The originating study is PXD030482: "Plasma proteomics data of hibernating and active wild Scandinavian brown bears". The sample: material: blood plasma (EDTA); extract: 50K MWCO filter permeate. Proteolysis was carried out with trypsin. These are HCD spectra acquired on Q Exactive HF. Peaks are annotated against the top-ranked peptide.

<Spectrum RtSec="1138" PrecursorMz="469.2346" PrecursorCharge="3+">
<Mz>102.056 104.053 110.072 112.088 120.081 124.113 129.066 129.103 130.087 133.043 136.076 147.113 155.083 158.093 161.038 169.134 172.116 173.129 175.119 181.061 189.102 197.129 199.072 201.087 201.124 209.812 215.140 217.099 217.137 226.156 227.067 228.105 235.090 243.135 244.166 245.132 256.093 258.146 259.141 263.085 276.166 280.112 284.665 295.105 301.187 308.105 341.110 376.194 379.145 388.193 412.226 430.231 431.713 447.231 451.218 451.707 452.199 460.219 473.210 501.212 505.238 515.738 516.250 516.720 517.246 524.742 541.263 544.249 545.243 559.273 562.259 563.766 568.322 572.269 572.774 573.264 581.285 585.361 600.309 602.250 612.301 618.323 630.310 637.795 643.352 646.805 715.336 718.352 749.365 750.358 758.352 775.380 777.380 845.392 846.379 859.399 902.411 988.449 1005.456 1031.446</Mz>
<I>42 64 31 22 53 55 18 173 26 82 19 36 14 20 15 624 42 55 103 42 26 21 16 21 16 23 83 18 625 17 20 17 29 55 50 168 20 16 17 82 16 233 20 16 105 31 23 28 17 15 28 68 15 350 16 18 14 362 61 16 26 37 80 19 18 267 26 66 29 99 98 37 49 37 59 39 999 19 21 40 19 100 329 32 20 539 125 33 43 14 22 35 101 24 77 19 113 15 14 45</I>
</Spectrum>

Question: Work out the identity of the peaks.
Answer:
m/z 175.119: y1 +R
m/z 276.166: y2 +T
m/z 447.231: y4 +GN
m/z 562.259: y5 +D
m/z 718.352: y6 +R
m/z 775.380: y7 +G
m/z 388.193: y7²⁺
m/z 431.713: y8²⁺ +S
m/z 460.219: y9²⁺ +G
m/z 524.742: y10²⁺ +E
m/z 581.285: y11²⁺ +L
m/z 646.805: y12²⁺ +M
m/z 245.132: b2 +IM
m/z 158.093: y1-NH3
m/z 259.141: y2-NH3
m/z 544.249: y5-H2O
m/z 758.352: y7-NH3
m/z 845.392: y8-NH3
m/z 902.411: y9-NH3
m/z 451.218: y9-H2O²⁺
m/z 451.707: y9-NH3²⁺
m/z 1031.446: y10-NH3
m/z 515.738: y10-H2O²⁺
m/z 572.774: y11-NH3²⁺
m/z 637.795: y12-H2O²⁺
m/z 217.137: a2
m/z 215.140: int(LE-CO)
m/z 243.135: int(LE)
m/z 102.056: imm. E
m/z 104.053: imm. M
m/z 112.088: imm. R-NH3

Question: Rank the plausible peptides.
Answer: IMLEGSGRDGNTR
Confidence: 0.99

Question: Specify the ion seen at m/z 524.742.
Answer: m/z 524.742 is assigned as y10²⁺, that is, the last 10 residues (EGSGRDGNTR), charge 2+.

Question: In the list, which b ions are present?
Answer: b2.

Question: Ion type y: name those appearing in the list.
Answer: y1, y2, y4, y5, y6, y7, y8, y9, y10, y11 and y12.